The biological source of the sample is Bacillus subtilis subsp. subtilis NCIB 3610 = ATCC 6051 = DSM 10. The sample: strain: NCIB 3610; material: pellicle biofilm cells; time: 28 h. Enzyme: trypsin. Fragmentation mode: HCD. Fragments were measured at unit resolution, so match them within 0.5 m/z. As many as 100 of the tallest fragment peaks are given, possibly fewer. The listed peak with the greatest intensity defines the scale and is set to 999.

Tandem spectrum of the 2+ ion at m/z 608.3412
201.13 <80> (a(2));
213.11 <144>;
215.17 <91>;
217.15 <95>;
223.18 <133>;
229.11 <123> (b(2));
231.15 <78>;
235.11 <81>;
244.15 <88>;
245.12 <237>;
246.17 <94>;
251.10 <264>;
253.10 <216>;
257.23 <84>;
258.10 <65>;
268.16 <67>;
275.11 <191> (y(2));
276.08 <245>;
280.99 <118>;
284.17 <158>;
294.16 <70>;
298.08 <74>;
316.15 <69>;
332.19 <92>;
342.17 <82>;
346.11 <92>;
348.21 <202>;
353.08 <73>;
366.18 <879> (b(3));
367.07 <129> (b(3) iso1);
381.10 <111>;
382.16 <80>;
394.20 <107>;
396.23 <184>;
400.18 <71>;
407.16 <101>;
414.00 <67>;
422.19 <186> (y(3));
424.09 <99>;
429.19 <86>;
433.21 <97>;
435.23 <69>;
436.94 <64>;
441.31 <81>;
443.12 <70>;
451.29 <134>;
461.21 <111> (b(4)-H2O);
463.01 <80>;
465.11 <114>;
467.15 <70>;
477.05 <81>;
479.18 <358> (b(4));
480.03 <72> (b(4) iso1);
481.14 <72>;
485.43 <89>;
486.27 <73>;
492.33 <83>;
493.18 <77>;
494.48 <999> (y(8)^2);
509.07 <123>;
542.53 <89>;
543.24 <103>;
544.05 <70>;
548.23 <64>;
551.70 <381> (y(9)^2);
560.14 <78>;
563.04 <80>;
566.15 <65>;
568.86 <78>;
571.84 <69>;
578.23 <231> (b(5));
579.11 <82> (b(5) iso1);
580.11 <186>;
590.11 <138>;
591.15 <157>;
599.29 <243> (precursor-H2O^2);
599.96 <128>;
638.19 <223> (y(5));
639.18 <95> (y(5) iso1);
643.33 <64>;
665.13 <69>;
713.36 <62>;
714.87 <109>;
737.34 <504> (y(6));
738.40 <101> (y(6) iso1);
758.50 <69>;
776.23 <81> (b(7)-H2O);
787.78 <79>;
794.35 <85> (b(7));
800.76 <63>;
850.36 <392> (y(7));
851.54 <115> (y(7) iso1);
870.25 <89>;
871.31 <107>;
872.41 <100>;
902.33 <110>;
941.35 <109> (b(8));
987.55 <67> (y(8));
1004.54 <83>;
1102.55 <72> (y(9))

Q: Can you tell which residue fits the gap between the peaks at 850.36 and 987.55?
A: Between the peaks lies a gap of 137.19, matching histidine (H), for which the residue mass is 137.06.

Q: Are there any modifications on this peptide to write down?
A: Modifications to report: none.

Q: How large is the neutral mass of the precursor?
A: M = (m/z − 1.00728) × 2 = 1214.668 Da.

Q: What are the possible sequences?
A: IDHLVSEFKK (confident)

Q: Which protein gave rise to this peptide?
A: Chaperone protein DnaK (dnaK, P17820), residues 207 to 216.

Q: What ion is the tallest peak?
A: The peak at m/z 494.48 is the ion y(8)^2, which here means the last 8 residues (HLVSEFKK), charge 2+.